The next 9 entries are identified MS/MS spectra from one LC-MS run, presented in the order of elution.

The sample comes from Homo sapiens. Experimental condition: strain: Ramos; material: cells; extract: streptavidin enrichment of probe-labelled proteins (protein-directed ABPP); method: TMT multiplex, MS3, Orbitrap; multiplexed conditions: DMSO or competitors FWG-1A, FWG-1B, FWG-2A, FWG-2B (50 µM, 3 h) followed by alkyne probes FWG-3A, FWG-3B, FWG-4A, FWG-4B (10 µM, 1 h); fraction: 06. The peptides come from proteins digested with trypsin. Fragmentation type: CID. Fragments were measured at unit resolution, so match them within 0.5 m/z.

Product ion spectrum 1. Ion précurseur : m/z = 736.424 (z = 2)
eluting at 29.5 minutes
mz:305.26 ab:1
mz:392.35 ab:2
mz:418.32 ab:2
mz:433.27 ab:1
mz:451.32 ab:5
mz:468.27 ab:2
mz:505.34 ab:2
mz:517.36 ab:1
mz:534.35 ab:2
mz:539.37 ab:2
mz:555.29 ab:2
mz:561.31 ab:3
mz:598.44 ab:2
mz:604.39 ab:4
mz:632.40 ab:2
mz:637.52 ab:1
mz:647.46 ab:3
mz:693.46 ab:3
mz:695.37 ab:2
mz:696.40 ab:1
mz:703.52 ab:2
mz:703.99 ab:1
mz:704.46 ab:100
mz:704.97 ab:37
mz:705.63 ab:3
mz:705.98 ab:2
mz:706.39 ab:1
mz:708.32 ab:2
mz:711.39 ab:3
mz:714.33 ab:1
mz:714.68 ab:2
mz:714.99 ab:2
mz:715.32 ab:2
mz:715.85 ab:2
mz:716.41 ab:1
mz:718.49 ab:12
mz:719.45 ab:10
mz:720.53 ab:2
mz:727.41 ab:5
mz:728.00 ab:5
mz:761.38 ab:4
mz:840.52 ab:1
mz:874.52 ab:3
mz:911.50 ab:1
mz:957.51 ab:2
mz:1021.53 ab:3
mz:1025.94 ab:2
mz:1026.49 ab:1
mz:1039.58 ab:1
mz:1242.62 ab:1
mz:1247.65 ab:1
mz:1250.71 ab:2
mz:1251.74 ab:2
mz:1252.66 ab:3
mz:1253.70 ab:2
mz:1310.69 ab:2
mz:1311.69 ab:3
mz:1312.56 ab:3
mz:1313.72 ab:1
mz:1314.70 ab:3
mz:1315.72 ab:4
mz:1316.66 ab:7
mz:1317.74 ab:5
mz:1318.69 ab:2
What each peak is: 727.41 -> prec-H2O++ | 451.32 -> y1 | 604.39 -> a4 | 761.38 -> b5 | 874.52 -> b6 | 711.39 -> y3 | 561.31 -> b3 | 693.46 -> y3-H2O | 632.40 -> b4
Leading candidate: (+304.21)-GAQAELM(+15.99)K(+304.21)
How sure: highly likely
Other contenders: nothing close
Elemental formula: C51[13C]14H112N12[15N]4O19S | Theoretical neutral mass: 1470.8361 Da | Share of listed intensity explained: 11% | Protein: Calcium/calmodulin-dependent protein kinase type IV (CAMK4, Q16566) | Measured neutral mass: 1470.833 Da

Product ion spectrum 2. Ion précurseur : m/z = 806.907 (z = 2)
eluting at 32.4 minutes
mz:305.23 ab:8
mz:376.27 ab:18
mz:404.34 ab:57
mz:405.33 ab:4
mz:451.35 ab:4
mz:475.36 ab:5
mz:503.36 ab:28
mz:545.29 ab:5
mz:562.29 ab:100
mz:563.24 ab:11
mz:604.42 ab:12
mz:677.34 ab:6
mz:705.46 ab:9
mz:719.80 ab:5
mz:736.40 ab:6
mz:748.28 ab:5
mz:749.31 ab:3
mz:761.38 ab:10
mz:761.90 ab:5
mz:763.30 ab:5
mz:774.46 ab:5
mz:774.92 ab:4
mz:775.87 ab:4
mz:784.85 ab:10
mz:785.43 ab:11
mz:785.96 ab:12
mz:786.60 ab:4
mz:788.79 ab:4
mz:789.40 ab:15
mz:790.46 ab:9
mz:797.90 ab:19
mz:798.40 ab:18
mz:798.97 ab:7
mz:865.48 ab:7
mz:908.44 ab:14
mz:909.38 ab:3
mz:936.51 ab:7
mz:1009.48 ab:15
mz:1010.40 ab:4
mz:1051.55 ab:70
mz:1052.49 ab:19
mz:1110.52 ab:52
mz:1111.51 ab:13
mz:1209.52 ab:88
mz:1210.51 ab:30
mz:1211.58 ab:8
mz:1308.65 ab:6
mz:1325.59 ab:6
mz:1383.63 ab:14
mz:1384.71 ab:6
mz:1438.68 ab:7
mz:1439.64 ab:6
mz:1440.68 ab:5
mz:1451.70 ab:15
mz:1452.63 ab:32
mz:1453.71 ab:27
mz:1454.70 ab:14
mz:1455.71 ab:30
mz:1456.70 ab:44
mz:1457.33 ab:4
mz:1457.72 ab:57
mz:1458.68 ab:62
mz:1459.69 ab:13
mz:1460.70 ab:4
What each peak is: 562.29 -> y4 | 1209.52 -> y10 | 1051.55 -> b7 | 404.34 -> b1 | 1110.52 -> y9 | 1210.51 -> y10 isotope | 503.36 -> b2 | 1052.49 -> b7 isotope | 797.90 -> prec-H2O++ | 376.27 -> a1 | 1009.48 -> y8 | 908.44 -> y7 | 1111.51 -> y9 isotope | 604.42 -> b3 | 563.24 -> y4 isotope | 705.46 -> b4 | 1211.58 -> b8 | 865.48 -> b5 | 936.51 -> b6 | 1438.68 -> b10 | 1308.65 -> b9-NH3 | 1325.59 -> b9 | 677.34 -> y5 | 1439.64 -> b10 isotope | 545.29 -> y4-NH3 | 748.28 -> y6 | 475.36 -> a2 | 1010.40 -> y8 isotope | 405.33 -> b1 isotope | 909.38 -> y7 isotope
Leading candidate: (+304.21)-VVTTC(+57.02)ADC(+57.02)NLR
How sure: almost certain
Other contenders: nothing close
Elemental formula: C59[13C]7H114N18[15N]2O22S2 | Theoretical neutral mass: 1611.8034 Da | Share of listed intensity explained: 57% | Protein: WD repeat-containing protein 76 (WDR76, Q9H967) | Measured neutral mass: 1611.799 Da

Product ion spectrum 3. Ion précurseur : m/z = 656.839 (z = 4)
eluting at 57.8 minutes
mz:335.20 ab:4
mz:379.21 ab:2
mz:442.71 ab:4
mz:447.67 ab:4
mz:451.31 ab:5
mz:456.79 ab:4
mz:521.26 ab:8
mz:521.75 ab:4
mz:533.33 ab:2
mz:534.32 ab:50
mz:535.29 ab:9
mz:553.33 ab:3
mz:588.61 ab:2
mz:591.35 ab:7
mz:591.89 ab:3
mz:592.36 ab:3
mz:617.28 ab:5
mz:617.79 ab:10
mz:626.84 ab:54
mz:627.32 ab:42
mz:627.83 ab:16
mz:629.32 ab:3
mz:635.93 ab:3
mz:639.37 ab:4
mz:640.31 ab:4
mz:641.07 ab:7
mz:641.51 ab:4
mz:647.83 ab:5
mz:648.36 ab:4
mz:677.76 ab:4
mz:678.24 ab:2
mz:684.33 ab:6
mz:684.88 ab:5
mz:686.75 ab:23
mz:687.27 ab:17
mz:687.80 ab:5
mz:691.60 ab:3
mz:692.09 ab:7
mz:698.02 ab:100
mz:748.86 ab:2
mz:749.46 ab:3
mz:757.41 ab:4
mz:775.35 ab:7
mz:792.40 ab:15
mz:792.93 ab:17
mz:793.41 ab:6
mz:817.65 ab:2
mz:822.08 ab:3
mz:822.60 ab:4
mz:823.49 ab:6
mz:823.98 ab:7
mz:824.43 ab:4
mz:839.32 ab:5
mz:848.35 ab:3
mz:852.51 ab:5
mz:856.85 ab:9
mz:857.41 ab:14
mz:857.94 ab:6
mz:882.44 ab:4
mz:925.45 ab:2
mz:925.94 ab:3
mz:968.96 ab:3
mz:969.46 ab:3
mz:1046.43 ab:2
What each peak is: 698.02 -> y19+++ | 626.84 -> y11++ | 534.32 -> b3 | 686.75 -> b11++ | 792.40 -> y14++ | 857.41 -> y15++ | 617.79 -> y16+++ or y11-H2O++ | 535.29 -> b3 isotope | 591.35 -> b4 | 775.35 -> b6 | 852.51 -> y8 | 757.41 -> b6-H2O
Leading candidate: (+304.21)-GGDGPSHESEDFPRPLVTLPGR
How sure: almost certain
Other contenders: nothing close
Elemental formula: C108[13C]7H179N31[15N]2O37 | Theoretical neutral mass: 2623.3315 Da | Share of listed intensity explained: 51% | Measured neutral mass: 2623.327 Da

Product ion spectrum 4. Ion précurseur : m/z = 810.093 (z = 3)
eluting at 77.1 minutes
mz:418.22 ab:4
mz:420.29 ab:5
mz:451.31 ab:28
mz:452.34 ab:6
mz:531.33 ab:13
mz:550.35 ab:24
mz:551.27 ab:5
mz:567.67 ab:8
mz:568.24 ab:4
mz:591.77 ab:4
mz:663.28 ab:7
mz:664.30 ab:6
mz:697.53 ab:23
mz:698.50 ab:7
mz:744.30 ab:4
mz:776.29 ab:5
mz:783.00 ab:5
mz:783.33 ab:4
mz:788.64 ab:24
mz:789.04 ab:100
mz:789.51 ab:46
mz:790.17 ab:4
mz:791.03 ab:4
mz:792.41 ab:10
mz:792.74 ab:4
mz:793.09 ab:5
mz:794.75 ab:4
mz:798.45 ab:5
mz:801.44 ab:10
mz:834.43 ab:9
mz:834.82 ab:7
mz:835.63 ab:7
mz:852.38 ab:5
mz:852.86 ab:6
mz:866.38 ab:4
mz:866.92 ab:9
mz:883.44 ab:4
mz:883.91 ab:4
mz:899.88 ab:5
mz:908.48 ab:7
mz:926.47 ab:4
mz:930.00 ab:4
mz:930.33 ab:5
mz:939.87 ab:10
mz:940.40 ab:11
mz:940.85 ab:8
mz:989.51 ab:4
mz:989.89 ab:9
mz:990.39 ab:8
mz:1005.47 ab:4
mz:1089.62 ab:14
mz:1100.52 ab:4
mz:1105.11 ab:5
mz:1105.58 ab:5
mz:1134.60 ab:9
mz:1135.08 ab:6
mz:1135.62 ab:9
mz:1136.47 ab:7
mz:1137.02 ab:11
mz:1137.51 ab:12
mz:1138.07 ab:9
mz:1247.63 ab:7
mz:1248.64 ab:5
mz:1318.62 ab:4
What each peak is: 789.04 -> b11-H2O++ | 451.31 -> y1 | 550.35 -> y2 | 697.53 -> y3 | 531.33 -> b2-NH3 | 940.40 -> b13++ | 1134.60 -> b7 | 989.89 -> b14++ | 834.43 -> y4 | 1247.63 -> b8 | 698.50 -> y3 isotope | 663.28 -> b3 | 452.34 -> y1 isotope | 1248.64 -> b8 isotope | 420.29 -> b1 | 551.27 -> y2 isotope | 1318.62 -> b9 | 883.44 -> y12++ | 1005.47 -> b6 | 866.38 -> b12++
Leading candidate: (+304.21)-DQDLTQEIAM(+15.99)EHFVK(+304.21)
How sure: almost certain
Other contenders: nothing close
Elemental formula: C94[13C]14H172N22[15N]4O34S | Theoretical neutral mass: 2427.2601 Da | Share of listed intensity explained: 46% | Protein: A-kinase anchor protein 8-like (AKAP8L, Q9ULX6) | Measured neutral mass: 2427.257 Da

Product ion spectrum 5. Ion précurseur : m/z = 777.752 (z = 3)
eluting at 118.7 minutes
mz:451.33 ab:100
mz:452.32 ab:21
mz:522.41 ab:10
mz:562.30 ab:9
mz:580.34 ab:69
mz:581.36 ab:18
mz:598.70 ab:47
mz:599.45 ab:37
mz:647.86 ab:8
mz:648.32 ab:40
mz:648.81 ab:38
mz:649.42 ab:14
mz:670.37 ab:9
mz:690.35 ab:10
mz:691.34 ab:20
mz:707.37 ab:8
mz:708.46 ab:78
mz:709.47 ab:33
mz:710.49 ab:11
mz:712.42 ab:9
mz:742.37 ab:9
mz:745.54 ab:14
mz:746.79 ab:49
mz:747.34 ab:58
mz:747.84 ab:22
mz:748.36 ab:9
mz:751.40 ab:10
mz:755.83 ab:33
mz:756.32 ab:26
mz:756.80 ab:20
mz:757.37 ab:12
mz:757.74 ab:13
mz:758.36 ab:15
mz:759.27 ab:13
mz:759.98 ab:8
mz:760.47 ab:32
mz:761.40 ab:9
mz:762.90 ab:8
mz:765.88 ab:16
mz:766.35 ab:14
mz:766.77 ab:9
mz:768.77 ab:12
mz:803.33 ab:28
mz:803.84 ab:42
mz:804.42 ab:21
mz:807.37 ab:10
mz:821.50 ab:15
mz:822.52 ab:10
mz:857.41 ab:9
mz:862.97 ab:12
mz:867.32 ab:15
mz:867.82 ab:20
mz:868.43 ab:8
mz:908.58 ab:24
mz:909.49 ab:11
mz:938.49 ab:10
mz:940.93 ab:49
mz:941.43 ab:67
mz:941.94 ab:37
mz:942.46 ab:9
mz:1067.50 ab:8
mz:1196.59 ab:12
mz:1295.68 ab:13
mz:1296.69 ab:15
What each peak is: 451.33 -> y1 | 708.46 -> y3 | 580.34 -> y2 | 941.43 -> b13++ | 746.79 -> b10-H2O++ | 598.70 -> b7++ | 648.32 -> b8++ | 709.47 -> y3 isotope | 755.83 -> b10++ | 908.58 -> y5 | 452.32 -> y1 isotope | 691.34 -> y3-NH3 | 581.36 -> y2 isotope | 821.50 -> y4 | 1295.68 -> b8 | 1196.59 -> b7 | 909.49 -> y5 isotope | 690.35 -> y3-H2O | 807.37 -> b4 | 938.49 -> b5 | 822.52 -> y4 isotope | 562.30 -> y2-H2O | 712.42 -> b9++ | 762.90 -> y10++ | 1067.50 -> b6
Leading candidate: (+304.21)-LLEM(+15.99)MEEVQSLQEK(+304.21)
How sure: highly likely
Other contenders: (+304.21)-LLEMM(+15.99)EEVQSLQEK(+304.21) [less likely]
Elemental formula: C88[13C]14H173N19[15N]4O33S2 | Theoretical neutral mass: 2330.2359 Da | Share of listed intensity explained: 50% | Protein: Myotubularin-related protein 12 (MTMR12, Q9C0I1) | Measured neutral mass: 2330.234 Da

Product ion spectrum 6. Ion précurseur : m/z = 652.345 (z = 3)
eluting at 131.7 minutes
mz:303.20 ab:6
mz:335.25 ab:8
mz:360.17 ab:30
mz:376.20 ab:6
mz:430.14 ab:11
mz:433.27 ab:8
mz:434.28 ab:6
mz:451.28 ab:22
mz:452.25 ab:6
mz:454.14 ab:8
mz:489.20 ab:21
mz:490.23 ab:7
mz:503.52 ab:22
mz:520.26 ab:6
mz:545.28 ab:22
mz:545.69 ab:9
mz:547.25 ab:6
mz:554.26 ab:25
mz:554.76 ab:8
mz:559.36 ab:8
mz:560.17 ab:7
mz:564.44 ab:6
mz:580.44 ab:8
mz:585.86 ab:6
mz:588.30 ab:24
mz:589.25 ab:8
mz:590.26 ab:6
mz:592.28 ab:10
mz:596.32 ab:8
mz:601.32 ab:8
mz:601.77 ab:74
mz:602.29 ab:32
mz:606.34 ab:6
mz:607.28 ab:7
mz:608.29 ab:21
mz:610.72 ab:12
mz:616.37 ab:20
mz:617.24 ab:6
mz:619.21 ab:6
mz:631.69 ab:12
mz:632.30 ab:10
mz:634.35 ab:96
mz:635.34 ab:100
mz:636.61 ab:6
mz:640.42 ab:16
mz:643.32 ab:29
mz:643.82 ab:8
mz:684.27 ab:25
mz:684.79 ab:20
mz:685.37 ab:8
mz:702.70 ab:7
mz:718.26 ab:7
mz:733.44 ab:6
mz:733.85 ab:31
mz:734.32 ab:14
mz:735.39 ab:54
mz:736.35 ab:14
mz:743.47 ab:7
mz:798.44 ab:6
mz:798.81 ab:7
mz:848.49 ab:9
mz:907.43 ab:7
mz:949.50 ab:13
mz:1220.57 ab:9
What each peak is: 601.77 -> b8-H2O++ | 735.39 -> y6 | 733.85 -> b10++ | 360.17 -> y3 | 684.27 -> b9++ | 554.26 -> b7++ | 588.30 -> y5 | 545.28 -> b7-H2O++ | 489.20 -> y4 | 736.35 -> y6 isotope | 949.50 -> y8 | 610.72 -> b8++ | 632.30 -> b3 | 848.49 -> y7 | 1220.57 -> b8 | 589.25 -> y5 isotope | 907.43 -> b5 | 490.23 -> y4 isotope | 303.20 -> y2 | 798.44 -> b11++
Leading candidate: (+304.21)-DVLC(+57.02)DVTIFVEGQR
How sure: highly likely
Other contenders: nothing close
Elemental formula: C79[13C]7H140N20[15N]2O27S | Theoretical neutral mass: 1954.0155 Da | Share of listed intensity explained: 39% | Protein: Transcription regulator protein BACH1 (BACH1, O14867) | Measured neutral mass: 1954.013 Da

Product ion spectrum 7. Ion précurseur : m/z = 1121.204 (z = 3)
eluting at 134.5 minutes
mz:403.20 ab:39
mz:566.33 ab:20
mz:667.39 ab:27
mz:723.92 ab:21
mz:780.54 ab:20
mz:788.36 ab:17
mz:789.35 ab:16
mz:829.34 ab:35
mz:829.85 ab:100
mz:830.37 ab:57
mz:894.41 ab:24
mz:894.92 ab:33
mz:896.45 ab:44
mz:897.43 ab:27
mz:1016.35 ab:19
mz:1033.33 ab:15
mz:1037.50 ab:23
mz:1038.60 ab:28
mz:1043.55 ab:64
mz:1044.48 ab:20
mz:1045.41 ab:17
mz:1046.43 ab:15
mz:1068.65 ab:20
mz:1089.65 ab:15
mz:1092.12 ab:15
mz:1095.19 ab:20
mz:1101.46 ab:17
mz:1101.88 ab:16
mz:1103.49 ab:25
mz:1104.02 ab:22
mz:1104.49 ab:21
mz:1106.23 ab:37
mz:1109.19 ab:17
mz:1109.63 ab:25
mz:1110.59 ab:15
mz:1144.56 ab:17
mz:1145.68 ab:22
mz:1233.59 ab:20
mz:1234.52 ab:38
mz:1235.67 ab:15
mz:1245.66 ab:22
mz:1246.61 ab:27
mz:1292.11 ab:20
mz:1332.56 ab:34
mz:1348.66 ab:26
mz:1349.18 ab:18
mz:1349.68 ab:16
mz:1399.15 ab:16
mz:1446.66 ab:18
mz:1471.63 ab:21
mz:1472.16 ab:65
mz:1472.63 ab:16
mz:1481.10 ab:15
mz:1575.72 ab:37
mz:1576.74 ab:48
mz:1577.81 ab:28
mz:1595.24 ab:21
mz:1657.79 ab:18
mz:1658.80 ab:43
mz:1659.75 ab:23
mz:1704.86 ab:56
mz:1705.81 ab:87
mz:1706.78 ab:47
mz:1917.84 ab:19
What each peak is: 829.85 -> y14++ | 1043.55 -> b6 | 1704.86 -> b12 | 896.45 -> b5 | 403.20 -> y3 | 1575.72 -> b11 | 1332.56 -> b9 | 667.39 -> y5 | 897.43 -> b5 isotope | 1348.66 -> y11 | 1109.63 -> y19++ | 894.41 -> y15++ | 1037.50 -> y8 | 1245.66 -> b8 | 1044.48 -> b6 isotope | 566.33 -> y4 | 1233.59 -> y10 | 780.54 -> y6 | 1446.66 -> b10 | 1657.79 -> y14 | 788.36 -> b11++ | 1144.56 -> b7 | 1399.15 -> b22++
Leading candidate: (+304.21)-SYNNIFTTSNEEPDPDPVQELTYDLR
How sure: almost certain
Other contenders: nothing close
Elemental formula: C141[13C]7H222N34[15N]2O53 | Theoretical neutral mass: 3360.5959 Da | Share of listed intensity explained: 40% | Protein: WD repeat-containing protein 11 (WDR11, Q9BZH6) | Measured neutral mass: 3360.590 Da

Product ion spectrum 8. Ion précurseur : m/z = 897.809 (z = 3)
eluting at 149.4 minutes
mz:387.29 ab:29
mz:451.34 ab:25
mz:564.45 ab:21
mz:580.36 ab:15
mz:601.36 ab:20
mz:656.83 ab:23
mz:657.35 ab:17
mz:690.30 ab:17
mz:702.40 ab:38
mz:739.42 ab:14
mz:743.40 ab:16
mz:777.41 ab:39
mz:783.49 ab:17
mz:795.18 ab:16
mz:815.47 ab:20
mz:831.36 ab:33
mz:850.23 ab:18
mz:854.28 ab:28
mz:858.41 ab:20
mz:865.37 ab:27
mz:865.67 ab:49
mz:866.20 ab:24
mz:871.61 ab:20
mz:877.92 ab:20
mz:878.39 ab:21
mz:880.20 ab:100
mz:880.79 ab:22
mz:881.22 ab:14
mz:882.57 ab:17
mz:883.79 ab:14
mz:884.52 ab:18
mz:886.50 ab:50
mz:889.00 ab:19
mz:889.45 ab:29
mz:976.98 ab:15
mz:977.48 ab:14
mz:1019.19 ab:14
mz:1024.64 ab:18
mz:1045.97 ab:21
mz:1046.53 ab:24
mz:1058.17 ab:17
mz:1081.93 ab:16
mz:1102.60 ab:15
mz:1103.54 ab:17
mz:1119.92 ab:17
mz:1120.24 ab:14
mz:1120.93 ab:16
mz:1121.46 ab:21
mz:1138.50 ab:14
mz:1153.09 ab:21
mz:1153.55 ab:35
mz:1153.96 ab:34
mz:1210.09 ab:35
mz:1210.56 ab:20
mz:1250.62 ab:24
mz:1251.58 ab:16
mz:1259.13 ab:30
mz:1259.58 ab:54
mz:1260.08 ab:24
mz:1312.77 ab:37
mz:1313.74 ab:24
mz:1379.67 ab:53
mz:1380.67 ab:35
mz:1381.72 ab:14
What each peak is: 1259.58 -> b20++ | 1379.67 -> b9 | 886.50 -> b13-H2O++ | 702.40 -> y6 | 1312.77 -> y12 | 1380.67 -> b9 isotope | 1210.09 -> b19++ | 1153.55 -> b18++ | 831.36 -> b12++ | 387.29 -> y3 | 1313.74 -> y12 isotope | 1046.53 -> b16++ | 1250.62 -> b8 | 656.83 -> y12++ | 858.41 -> y15++ | 601.36 -> y5 | 815.47 -> y7 | 884.52 -> y8-H2O | 1103.54 -> b17++ | 1251.58 -> b8 isotope | 743.40 -> b4-H2O | 1102.60 -> y10 | 977.48 -> b6
Leading candidate: (+304.21)-TINQESC(+57.02)IEPLAESITDVLVR
How sure: highly likely
Other contenders: nothing close
Elemental formula: C109[13C]7H196N28[15N]2O40S | Theoretical neutral mass: 2690.4121 Da | Share of listed intensity explained: 41% | Protein: Induced myeloid leukemia cell differentiation protein Mcl-1 (MCL1, Q07820) | Measured neutral mass: 2690.405 Da

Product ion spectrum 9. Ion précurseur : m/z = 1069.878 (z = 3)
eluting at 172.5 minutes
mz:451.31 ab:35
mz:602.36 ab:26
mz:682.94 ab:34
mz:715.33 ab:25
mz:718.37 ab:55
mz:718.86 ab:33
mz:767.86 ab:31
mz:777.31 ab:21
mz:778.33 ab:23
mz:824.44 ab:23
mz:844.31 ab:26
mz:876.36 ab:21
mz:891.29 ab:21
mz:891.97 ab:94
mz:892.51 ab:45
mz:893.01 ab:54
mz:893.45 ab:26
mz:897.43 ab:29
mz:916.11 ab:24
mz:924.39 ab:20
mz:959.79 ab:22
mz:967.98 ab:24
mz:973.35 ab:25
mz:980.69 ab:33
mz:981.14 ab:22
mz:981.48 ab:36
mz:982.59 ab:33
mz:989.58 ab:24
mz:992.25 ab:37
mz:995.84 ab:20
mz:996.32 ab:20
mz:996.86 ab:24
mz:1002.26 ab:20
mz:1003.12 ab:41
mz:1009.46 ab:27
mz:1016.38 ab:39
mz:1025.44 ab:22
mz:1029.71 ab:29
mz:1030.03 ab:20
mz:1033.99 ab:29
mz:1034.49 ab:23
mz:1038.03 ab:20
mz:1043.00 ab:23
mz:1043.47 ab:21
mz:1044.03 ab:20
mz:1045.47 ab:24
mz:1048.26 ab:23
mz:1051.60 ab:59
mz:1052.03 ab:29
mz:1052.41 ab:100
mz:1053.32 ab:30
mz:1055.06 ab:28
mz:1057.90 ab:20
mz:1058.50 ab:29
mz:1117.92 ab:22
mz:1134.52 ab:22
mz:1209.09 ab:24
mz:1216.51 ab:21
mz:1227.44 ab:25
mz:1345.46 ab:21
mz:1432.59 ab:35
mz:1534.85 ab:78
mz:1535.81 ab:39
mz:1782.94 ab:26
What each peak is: 1534.85 -> b12 | 1535.81 -> b12 isotope | 1432.59 -> y12 | 844.31 -> y7 | 602.36 -> y5 | 715.33 -> y6 | 973.35 -> y8 | 996.86 -> b16++ | 824.44 -> b13++ | 1117.92 -> b18++ | 1216.51 -> y10 | 876.36 -> b6 | 1345.46 -> y11 | 777.31 -> b5
Leading candidate: (+304.21)-SEANAVFDILAVLQSEDQEEIQEAVR
How sure: highly likely
Other contenders: nothing close
Elemental formula: C132[13C]7H224N34[15N]2O50 | Theoretical neutral mass: 3206.6268 Da | Share of listed intensity explained: 21% | Protein: Nucleolar complex protein 4 homolog (NOC4L, Q9BVI4) | Measured neutral mass: 3206.612 Da